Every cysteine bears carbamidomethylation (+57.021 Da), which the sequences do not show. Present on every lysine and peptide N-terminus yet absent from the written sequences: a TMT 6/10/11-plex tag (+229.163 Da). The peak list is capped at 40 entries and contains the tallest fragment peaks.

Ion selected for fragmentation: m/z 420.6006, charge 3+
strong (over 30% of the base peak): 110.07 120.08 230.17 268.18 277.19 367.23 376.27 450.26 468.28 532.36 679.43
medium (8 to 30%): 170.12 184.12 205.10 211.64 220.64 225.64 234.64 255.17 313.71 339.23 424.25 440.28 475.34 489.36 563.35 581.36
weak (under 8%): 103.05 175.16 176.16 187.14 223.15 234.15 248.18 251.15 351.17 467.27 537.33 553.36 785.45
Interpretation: HTIFGVK
Probability correct: 99%
Could also be: -
Molecular formula: C54[13C]8H100N12[15N]2O13
Calculated mass: 1258.7803 Da
Intensity explained: 73%
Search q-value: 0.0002
Source protein: Polymeric immunoglobulin receptor (PIGR, A0A8V1ACV0)
Observed mass: 1258.780 Da
Explained peaks: 110.07 Imm-H | 120.08 Imm-F | 184.12 b(1)²⁺ | 205.10 internal FG | 225.64 b(2)-H2O²⁺ | 230.17 tag ion | 234.64 b(2)²⁺ | 339.23 a(1) | 367.23 b(1) | 376.27 y(1) | 440.28 a(2) | 450.26 b(2)-H2O | 468.28 b(2) | 475.34 y(2) | 532.36 y(3) | 553.36 a(3) | 563.35 b(3)-H2O | 581.36 b(3) | 679.43 y(4) | 785.45 b(5)

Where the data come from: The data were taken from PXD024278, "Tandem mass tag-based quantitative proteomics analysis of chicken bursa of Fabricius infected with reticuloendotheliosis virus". The analysed material came from Gallus gallus. Recorded for this sample: strain: specific-pathogen-free chicken; material: bursa of Fabricius; fraction: 5. Proteins were digested with trypsin. The instrument in this experiment was Q Exactive Plus; ions were fragmented by HCD.